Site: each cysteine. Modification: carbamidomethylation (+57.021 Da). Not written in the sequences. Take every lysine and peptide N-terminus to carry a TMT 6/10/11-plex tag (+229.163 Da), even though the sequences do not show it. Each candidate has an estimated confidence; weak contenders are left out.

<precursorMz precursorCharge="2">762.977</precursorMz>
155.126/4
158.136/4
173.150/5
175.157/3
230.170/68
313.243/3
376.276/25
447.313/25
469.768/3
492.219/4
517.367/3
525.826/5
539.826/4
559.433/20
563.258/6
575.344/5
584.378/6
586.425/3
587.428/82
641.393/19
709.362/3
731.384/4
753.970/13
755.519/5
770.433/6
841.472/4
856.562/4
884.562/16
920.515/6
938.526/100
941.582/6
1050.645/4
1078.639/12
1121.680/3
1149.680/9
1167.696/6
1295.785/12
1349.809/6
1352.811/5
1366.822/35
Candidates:
#1 KPAEGHAK, probability 0.99
Mods: only the fixed ones; Molecular formula: C60[13C]12H120N15[15N]3O17; Monoisotopic mass: 1523.9392 Da; Matched intensity: 81%; Bonds covered: 7 of 7; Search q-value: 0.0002; Order taken from the database: none
Ions assigned: 230.170 cleaved tag, 376.276 y1, 447.313 y2, 469.768 y7^2+, 492.219 internal-PAEGH, 539.826 b6^2+, 559.433 a1, 563.258 internal-PAEGHA, 575.344 b7^2+, 587.428 b1, 641.393 y4, 753.970 prec-H2O^2+, 755.519 b3, 770.433 y5, 841.472 y6, 856.562 a4, 884.562 b4, 920.515 y7-H2O, 938.526 y7, 941.582 b5, 1050.645 a6, 1078.639 b6, 1121.680 a7, 1149.680 b7

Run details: Sample origin: Staphylococcus aureus. Recorded for this sample: tmt mix: ticagrelor doses and temperatures (2D thermal proteome profiling). Digestion: trypsin. Instrument: Q Exactive.